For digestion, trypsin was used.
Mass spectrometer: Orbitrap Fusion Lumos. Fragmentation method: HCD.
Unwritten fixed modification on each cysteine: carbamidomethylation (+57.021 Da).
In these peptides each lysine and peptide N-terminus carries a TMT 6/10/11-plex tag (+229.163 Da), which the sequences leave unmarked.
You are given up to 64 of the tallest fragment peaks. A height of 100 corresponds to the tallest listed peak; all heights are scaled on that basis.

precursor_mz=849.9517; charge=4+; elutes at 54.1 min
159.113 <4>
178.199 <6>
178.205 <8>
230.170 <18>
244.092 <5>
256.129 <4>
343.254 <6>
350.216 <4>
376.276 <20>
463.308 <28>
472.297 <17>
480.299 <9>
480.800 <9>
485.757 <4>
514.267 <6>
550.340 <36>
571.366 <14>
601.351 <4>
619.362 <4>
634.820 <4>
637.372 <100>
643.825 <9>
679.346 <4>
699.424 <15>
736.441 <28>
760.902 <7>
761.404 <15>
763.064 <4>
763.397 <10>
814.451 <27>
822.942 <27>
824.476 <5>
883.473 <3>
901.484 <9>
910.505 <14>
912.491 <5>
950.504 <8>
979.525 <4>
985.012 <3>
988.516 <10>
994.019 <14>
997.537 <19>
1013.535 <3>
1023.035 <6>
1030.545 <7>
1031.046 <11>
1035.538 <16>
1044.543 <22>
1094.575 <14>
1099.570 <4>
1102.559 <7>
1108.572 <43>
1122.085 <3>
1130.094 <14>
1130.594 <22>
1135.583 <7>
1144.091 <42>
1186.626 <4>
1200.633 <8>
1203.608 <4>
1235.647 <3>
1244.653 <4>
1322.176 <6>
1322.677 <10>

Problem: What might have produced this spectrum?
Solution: {"IEVQDSSGGTTALRPSASTQALSSSVSSSK": "near certain"}

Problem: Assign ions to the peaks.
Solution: 376.276 = y(1), 463.308 = y(2), 550.340 = y(3), 637.372 = y(4), 736.441 = y(5), 910.505 = y(7), 997.537 = y(8), 343.254 = b(1), 472.297 = b(2), 571.366 = b(3), 699.424 = b(4), 814.451 = b(5), 901.484 = b(6), 988.516 = b(7), 1102.559 = b(9), 1203.608 = b(10), 822.942 = b(14)++, 950.504 = b(17)++, 994.019 = b(18)++, 1044.543 = b(19)++, 1108.572 = b(20)++, 1144.091 = b(21)++, 1200.633 = b(22)++, 619.362 = y(4)-H2O, 979.525 = y(8)-H2O, 883.473 = b(6)-H2O, 985.012 = b(18)-H2O++, 1035.538 = b(19)-H2O++, 1099.570 = b(20)-H2O++, 1135.583 = b(21)-NH3++, 1322.176 = b(25)-H2O++, 1322.677 = b(25)-NH3++, 244.092 = QD internal, 256.129 = PSA internal, 230.170 = whole tag

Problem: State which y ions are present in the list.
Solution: y1, y2, y3, y4, y5, y7 and y8.